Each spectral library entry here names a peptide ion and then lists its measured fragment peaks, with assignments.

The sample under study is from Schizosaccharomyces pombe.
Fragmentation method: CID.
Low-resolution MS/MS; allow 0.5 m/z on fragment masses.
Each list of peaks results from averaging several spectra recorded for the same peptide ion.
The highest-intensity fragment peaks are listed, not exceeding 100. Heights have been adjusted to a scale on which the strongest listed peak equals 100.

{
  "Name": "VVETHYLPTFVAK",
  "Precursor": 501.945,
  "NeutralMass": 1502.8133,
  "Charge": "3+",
  "mzs": [653.5,644.5,662.3,407.8,484.4,702.9,492.4,331.9,483.3,703.5,199.1,616.7,589.0,663.4,645.4,421.9,408.3,171.2,635.4,493.5,842.4,486.2,538.2,489.3,743.2,729.4,938.7,389.3,481.1,775.5,485.0,474.5,626.2,480.3,614.2,739.4,473.3,386.1,538.9,565.3,654.5,286.3,464.2,371.3,476.6,666.7,693.9,470.5,475.2,730.4,442.3,495.5,437.1,843.4,566.3,553.3,580.0,710.6,368.2,471.4,351.3,458.5,469.6,490.1,939.5,634.3,738.6,591.5,223.1,438.4],
  "intensities": [100,55,24,17,16,13,9,7,6,6,6,6,6,6,6,5,5,5,5,4,4,3,3,3,3,3,3,2,2,2,2,2,2,2,2,2,2,2,2,2,2,1,1,1,1,1,1,1,1,1,1,1,1,1,1,1,1,1,1,1,1,1,1,1,1,1,1,1,1,1],
  "assignment": ["y11 2+","","y6","","","y12 2+","","y6 2+","","","b2","","y10 2+","y6 M+1","","b7 2+","","a2","","","b7","","","","","b6","y8","","","y7","","","","","","","","","","","","","","","","","","","","b6 M+1","","","","b7 M+1","","","","","","","","","","","","","","","",""]
}
Match confidence: high, 99%

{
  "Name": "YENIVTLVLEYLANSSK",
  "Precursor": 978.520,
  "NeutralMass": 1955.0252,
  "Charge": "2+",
  "mzs": [1024.5,911.4,1521.7,1123.1,1337.7,782.4,1450.6,435.3,619.4,506.2,1338.7,1320.7,1451.6,933.3,1106.6,915.5,932.5,833.4,1007.3,1045.1,765.4,1635.6,520.1,912.1,1319.3,1436.9,716.4,1219.6,489.4,1046.3,815.2,1124.5,1792.8,1504.9],
  "intensities": [100,81,75,62,60,53,52,51,49,49,40,37,36,33,30,29,29,28,28,25,25,25,24,23,23,19,18,17,17,16,15,14,10,7],
  "assignment": ["y9","y8","b13","","y12","y7","b12","y4","y6 or b5","y5","y12 M+1","b11-NH3 or y12-NH3","b12 M+1","","","b8-NH3","b8","b7","","","y7-NH3","b14","b4","","","y13","","y11-NH3","","","b7-H2O","","y16 or b16-NH3","b13-NH3"]
}
Match confidence: high, 99%

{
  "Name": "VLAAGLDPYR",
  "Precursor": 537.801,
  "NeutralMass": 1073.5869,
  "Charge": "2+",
  "mzs": [862.4,720.3,525.3,550.3,528.5,791.4,435.3,520.1,519.3,528.9,663.4,640.4,814.5,213.2,504.0,431.7,284.2,526.0,355.2,282.1,281.1,185.2,863.5,327.3,522.5,502.2,506.0,684.3,412.3,529.5,497.4,521.2,507.3,516.5,526.5,721.5,511.4,524.8,488.5,505.1,515.4,531.1,523.4,630.5,517.4,701.4,481.6,510.3,490.8,501.3,675.2,495.8,480.3,436.4,699.3,815.5,261.1,509.2,493.4,647.0,792.5,664.4,460.8,572.5,514.7,283.1,607.2,298.9,384.3,485.2,494.4,641.3,484.4,470.7,330.9,499.0,649.9,619.5,242.2,620.4,660.4,565.6,900.4,645.5,422.8,175.2,654.6,239.2,731.4,563.6,622.4,625.0,256.2,688.6,455.7,668.7,551.3,417.9,428.2,409.3],
  "intensities": [100,83,47,42,40,39,38,32,26,25,22,20,18,18,17,17,15,15,13,13,12,11,11,10,9,9,9,9,9,9,9,9,8,8,8,8,8,7,7,7,7,7,7,7,6,6,6,6,6,6,6,5,5,5,5,5,5,5,5,5,5,4,4,4,4,4,4,4,4,4,4,4,4,4,4,4,4,4,4,4,4,4,4,4,4,4,4,4,3,3,3,3,3,3,3,3,3,3,3,3],
  "assignment": ["y8","y6","b6","y4","prec-H2O 2+","y7","y3","","","","y5","b7","","b2","","y8 2+","b3","","b4","","","a2","y8 M+1","a4","","","","","b5","","","","b6-H2O","","","","","","","","","","","","","","","","","","","","","y3 M+1","","","","","","","y7 M+1","y5 M+1","","","","","","","","","","b7 M+1","","","","","","","","","","","b9","","","y1","","","","","b7-H2O","","a3","","","","y4 M+1","","",""]
}
Match confidence: high, 99%